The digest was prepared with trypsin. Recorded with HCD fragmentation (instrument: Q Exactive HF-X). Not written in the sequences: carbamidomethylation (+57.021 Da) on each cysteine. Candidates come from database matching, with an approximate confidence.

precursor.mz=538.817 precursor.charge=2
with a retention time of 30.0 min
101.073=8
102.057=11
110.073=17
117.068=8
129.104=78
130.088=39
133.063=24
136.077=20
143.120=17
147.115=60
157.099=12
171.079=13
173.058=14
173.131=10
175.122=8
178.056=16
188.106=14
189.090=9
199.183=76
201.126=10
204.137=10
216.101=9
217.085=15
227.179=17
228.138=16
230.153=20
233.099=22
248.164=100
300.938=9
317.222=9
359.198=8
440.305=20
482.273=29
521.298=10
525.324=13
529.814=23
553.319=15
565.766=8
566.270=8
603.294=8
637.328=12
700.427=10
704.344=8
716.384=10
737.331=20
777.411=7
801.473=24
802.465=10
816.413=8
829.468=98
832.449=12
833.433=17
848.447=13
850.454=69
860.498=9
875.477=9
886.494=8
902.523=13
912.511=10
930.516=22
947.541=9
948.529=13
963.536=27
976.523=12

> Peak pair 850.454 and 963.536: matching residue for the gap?
Observed difference: 113.082. Matching residue: leucine or isoleucine (L/I). Residue mass: 113.084.

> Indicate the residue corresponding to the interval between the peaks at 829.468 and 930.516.
A residue mass of 101.048, that of threonine (T), matches the observed gap of 101.048.

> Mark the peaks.
y1 = 147.115; y2 = 248.164; y5 = 637.328; y7 = 850.454; y8 = 963.536; y8++ = 482.273; b2 = 227.179; b4 = 440.305; b6 = 700.427; b7 = 829.468; b8 = 930.516; y1-H2O = 129.104; y1-NH3 = 130.088; y2-H2O = 230.153; y3-H2O = 359.198; y7-H2O = 832.449; y7-NH3 = 833.433; b8-H2O = 912.511; a2 = 199.183; a7 = 801.473; a8 = 902.523; precursor-H2O++ = 529.814; immonium E = 102.057; immonium Y = 136.077

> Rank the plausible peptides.
  LLGRPYETK, 99%

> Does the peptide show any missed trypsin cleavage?
No missed cleavages.

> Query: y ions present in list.
y1, y2, y5, y7 and y8.

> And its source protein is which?
Riboflavin biosynthesis protein (CNY62_12475, A0A1D2KQZ9, Brochothrix thermosphacta), residues 185 to 193 (shared; other genes: 1).